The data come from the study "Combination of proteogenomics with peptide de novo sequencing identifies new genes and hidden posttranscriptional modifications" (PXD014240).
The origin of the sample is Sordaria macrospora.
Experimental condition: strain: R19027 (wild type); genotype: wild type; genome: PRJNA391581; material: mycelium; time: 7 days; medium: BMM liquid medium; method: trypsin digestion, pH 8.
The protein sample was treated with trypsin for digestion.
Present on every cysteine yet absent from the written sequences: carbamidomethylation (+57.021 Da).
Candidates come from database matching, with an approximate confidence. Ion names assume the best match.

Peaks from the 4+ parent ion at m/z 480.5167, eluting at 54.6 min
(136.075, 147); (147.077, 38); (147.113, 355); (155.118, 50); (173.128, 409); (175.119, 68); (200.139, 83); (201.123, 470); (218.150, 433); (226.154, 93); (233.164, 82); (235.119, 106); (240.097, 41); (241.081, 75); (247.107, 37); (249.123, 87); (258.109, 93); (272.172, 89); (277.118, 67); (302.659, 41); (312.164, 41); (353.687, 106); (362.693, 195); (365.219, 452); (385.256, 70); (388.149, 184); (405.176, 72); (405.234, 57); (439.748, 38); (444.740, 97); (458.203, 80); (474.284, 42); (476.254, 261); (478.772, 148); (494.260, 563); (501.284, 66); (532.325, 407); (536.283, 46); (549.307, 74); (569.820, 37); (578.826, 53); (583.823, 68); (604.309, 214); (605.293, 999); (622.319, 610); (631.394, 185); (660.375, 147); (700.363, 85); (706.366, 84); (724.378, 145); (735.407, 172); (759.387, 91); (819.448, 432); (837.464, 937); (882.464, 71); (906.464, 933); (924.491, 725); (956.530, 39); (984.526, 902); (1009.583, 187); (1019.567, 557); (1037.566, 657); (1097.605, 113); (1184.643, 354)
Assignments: 605.29 [y5-NH3], 924.49 [b8], 1037.57 [b9], 622.32 [y5], 494.26 [y4], 1019.57 [b9-H2O], 201.12 [b2], 365.22 [y3], 218.15 [y2], 173.13 [a2], 147.11 [y1], 1184.64 [b10], 476.25 [p-NH3⁴⁺], 604.31 [y5-H2O], 1009.58 [a9], 735.41 [y6], 660.38 [b6], 136.08 [Y immonium], 724.38 [internal PKPHYT], 235.12 [internal PH], 226.15 [internal PK], 258.11 [internal QE], 759.39 [internal PHYTLF], 249.12 [internal EF-CO], 200.14 [y2-H2O], 405.18 [internal QEF], 882.46 [y7], 583.82 [b10-H2O²⁺], 277.12 [internal EF], 240.10 [internal QE-H2O], 302.66 [y5-H2O²⁺]
Ranking:
1) LSPKPHYTLFLQEFAK: 99%
Calculated mass: 1918.0353 Da
Error: +1.3 ppm
Share of listed intensity explained: 60%
Species: Sordaria macrospora
Stretches of unproven order: L1-S2, P3-H6, Y7-T8